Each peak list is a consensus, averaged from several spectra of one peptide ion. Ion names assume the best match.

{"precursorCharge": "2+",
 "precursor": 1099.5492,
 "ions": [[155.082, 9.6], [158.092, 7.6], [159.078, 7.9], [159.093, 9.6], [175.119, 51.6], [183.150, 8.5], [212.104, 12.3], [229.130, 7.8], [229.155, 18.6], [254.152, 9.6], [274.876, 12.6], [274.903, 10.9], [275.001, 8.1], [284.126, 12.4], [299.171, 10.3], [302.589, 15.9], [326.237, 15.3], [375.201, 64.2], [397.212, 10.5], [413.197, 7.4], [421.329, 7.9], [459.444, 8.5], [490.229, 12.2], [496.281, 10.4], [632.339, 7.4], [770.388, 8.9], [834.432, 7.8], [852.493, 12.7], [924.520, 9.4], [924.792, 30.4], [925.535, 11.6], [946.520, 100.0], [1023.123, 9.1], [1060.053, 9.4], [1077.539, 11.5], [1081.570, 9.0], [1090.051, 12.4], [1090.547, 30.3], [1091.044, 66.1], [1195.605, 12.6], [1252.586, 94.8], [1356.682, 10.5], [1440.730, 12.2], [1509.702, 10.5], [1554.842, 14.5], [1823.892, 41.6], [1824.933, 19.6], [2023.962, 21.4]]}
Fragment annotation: 175.119 y1 +R | 490.229 y4 +DAE | 1252.586 y12 | 946.520 b8 | 1823.892 b17 | 2023.962 b19 +AE | 158.092 y1-NH3 | 1090.547 precursor-H2O²⁺ | 1091.044 precursor-NH3²⁺ | 299.171 internal-GIGA | 375.201 internal-FGIG
Proposed peptides:
1) RAFIMVLDSFGIGATEDAER (fairly high, 90%)
PTMs: none
Chemical formula: C96H152N26O31S
Share of listed intensity explained: 54%
Organism: Escherichia coli
Stretches of unproven order: R1-D8, S9-E16, A18-E19

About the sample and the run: Material from Escherichia coli was analysed. Fragment ions were generated by HCD.